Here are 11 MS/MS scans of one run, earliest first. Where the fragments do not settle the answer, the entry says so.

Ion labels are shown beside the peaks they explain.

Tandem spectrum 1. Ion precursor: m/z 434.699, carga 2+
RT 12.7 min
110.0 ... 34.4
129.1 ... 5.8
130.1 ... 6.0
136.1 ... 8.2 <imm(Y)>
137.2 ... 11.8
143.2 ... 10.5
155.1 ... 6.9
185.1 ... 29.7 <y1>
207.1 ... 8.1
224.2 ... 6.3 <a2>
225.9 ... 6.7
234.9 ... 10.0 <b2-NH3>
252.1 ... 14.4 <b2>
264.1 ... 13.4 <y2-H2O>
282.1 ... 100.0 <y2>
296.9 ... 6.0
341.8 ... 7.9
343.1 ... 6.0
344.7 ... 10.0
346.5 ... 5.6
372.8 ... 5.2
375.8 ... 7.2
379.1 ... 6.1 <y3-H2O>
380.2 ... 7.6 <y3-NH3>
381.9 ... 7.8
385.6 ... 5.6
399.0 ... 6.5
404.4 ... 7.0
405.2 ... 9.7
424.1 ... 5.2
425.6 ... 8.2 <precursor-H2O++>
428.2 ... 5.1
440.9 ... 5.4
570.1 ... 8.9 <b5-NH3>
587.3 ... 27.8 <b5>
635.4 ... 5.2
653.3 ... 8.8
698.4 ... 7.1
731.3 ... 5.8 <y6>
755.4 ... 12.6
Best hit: HNGYDPR(+10.01)
Posterior probability: 0.98

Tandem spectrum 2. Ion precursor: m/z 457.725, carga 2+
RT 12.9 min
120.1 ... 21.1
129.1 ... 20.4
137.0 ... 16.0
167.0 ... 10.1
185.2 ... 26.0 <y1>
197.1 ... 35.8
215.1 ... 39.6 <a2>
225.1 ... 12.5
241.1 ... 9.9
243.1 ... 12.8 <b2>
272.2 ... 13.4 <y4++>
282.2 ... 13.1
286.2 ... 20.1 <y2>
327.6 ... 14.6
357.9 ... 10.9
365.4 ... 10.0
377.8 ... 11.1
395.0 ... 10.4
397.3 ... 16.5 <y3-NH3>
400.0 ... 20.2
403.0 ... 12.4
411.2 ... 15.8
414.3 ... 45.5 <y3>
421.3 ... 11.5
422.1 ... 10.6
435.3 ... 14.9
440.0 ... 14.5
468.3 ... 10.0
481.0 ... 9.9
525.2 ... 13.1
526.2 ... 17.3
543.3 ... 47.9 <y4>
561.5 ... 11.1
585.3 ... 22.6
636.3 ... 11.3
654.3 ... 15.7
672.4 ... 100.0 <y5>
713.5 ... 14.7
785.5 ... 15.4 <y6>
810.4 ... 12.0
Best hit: ELEEQTR(+10.01)
Posterior probability: 0.99

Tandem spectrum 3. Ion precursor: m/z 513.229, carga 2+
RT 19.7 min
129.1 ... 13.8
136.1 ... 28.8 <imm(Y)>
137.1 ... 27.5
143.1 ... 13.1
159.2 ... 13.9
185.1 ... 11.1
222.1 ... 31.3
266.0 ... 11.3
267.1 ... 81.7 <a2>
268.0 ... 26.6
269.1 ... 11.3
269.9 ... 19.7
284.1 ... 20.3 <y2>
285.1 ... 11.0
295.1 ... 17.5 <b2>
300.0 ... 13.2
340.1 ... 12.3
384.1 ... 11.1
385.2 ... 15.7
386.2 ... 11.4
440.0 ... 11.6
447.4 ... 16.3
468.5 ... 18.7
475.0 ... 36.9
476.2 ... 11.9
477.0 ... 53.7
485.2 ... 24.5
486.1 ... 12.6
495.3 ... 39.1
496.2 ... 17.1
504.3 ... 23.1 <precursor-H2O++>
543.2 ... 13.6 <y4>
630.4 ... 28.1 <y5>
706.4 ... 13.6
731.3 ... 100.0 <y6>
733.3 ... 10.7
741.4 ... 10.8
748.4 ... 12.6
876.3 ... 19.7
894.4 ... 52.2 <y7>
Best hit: MYTSC(+57.02)VEK(+8.01)
Posterior probability: 0.99

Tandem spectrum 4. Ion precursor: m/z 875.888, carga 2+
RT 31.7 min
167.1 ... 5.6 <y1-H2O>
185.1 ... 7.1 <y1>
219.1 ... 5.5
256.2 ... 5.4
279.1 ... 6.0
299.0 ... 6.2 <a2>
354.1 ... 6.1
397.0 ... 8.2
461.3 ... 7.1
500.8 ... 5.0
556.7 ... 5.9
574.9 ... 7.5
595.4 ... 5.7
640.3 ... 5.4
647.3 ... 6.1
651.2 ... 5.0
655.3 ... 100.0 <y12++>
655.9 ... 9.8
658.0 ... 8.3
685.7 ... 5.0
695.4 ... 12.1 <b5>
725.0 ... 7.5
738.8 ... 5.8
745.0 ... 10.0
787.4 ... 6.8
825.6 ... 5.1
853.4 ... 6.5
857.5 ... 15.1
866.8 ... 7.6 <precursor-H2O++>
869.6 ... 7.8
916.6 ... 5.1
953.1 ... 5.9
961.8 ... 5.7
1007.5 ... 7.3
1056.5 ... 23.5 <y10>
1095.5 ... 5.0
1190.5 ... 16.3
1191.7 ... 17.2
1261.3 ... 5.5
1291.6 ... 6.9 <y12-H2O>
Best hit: YYDSR(+10.01)PGGYGYGYGR(+10.01)
Posterior probability: 0.60
Other possibilities: something else, 0.40

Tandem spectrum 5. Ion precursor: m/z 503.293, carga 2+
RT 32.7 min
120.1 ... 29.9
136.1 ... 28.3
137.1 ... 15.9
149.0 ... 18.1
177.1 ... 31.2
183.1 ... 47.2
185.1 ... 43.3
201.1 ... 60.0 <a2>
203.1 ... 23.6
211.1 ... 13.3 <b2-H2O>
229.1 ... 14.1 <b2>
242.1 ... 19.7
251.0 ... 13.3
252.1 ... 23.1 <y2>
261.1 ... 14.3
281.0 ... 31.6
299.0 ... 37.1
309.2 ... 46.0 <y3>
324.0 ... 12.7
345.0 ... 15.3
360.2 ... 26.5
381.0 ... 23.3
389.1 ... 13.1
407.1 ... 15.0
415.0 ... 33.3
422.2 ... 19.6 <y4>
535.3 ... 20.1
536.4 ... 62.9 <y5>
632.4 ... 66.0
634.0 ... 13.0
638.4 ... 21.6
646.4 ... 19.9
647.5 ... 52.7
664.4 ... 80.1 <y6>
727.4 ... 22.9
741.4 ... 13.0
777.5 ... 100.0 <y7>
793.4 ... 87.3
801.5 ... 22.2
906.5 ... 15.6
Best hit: EVLQNLGPK(+8.01)
Posterior probability: 0.99

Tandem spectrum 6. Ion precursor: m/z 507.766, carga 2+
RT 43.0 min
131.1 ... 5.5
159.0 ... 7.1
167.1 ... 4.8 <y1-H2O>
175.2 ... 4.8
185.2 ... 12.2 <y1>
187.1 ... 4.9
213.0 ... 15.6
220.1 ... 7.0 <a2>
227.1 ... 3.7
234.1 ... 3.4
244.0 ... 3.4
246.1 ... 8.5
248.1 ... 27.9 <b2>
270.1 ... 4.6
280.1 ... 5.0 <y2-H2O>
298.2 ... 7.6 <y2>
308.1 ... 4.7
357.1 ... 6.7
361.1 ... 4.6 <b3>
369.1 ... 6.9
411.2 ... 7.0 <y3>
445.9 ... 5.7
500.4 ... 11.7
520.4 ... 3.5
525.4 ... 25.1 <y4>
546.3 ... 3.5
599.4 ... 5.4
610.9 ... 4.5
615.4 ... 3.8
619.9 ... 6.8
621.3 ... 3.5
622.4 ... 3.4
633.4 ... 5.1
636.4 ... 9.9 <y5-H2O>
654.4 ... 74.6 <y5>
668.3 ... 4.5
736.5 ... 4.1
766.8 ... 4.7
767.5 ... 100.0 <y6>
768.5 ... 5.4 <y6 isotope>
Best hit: SC(+57.02)IENILR(+10.01)
Posterior probability: 0.99

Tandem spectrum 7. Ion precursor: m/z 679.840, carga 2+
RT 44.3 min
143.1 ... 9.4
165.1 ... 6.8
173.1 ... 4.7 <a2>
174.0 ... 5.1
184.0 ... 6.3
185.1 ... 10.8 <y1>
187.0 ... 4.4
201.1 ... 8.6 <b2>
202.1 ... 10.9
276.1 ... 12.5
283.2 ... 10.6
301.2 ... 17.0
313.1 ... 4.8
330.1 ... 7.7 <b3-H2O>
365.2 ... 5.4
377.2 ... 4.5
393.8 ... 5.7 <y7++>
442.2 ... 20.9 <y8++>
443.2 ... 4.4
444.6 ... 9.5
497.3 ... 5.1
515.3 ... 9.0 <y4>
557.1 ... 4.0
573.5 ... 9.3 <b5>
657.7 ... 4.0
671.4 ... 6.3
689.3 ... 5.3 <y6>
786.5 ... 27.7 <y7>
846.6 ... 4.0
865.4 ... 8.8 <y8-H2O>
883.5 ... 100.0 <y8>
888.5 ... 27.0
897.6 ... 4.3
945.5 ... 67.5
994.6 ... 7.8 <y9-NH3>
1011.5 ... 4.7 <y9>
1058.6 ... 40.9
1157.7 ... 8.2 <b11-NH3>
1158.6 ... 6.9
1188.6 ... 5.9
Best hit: VTFQPPSSIGC(+57.02)R(+10.01)
Posterior probability: 0.99

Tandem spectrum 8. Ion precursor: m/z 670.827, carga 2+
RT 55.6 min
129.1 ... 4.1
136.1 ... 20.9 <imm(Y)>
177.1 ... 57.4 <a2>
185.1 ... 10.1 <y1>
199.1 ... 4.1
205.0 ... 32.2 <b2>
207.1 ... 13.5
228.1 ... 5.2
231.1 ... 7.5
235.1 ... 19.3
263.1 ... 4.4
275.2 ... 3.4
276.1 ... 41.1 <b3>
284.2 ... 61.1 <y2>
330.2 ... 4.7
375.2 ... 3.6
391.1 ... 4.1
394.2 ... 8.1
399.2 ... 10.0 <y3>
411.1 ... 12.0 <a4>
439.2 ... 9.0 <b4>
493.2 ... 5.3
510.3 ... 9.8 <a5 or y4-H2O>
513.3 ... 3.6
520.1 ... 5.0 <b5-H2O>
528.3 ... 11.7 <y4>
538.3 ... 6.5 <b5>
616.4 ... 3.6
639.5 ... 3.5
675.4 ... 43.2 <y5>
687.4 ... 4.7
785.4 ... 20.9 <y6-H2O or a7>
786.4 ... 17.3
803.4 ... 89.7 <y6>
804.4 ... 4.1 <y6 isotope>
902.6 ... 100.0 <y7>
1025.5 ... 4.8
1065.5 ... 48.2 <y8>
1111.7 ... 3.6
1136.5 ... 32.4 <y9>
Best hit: GFAYVQFEDVR(+10.01)
Posterior probability: 0.99

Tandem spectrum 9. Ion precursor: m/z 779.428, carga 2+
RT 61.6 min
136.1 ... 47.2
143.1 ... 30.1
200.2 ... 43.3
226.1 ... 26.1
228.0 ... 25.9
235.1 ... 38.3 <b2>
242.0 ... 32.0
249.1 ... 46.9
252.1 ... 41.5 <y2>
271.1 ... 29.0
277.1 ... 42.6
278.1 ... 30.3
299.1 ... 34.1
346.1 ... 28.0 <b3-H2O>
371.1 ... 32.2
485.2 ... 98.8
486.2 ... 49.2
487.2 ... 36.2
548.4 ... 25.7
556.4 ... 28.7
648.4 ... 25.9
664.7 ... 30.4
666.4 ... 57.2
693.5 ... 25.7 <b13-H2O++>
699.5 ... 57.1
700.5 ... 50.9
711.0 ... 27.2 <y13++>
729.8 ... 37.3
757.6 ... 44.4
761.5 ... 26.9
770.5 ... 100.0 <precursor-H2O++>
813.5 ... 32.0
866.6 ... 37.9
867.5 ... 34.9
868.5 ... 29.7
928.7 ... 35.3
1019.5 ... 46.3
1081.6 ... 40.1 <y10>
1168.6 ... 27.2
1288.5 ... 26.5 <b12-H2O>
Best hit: HPELFEALGIAQPK(+8.01)
Posterior probability: 0.35
Other possibilities: something else, 0.65

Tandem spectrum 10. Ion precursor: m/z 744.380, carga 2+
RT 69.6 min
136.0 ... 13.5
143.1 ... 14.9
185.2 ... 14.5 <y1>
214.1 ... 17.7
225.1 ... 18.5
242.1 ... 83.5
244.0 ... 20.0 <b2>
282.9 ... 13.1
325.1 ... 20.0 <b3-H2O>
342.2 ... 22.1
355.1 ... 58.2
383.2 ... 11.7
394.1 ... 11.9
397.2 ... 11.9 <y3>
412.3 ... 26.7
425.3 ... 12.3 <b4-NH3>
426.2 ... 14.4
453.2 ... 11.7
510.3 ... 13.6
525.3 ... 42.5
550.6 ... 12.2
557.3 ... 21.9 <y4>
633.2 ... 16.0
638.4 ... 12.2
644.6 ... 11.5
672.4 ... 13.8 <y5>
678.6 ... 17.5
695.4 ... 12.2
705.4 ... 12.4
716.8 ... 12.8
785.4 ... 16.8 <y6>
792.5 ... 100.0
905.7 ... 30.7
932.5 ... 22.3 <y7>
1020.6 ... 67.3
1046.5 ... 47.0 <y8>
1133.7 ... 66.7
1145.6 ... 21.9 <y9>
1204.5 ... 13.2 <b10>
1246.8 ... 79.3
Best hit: ENVVNFIDC(+57.02)LVR(+10.01)
Posterior probability: 0.99

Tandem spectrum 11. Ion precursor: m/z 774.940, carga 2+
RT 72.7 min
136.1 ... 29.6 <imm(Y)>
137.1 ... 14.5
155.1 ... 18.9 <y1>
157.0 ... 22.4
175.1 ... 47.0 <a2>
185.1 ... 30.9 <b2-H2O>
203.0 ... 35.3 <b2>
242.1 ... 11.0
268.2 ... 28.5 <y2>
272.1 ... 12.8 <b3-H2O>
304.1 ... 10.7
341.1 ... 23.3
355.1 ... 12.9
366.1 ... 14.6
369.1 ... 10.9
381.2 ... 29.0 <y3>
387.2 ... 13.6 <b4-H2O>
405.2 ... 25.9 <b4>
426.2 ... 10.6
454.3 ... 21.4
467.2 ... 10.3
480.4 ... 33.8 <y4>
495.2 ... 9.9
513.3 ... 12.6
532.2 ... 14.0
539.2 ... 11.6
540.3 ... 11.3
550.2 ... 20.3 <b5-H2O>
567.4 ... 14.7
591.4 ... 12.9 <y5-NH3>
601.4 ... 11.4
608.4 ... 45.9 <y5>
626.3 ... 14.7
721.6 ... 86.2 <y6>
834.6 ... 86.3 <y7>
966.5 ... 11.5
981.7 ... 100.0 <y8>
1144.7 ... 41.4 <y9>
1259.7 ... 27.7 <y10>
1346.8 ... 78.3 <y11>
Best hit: TTSDYFLLQVLLK(+8.01)
Posterior probability: 0.99

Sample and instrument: Organism of origin: Homo sapiens. Digestion enzyme: trypsin. Mass spectrometer: Orbitrap Ascend. Fragmentation method: HCD. Expect fragment mass errors of up to 0.5 m/z.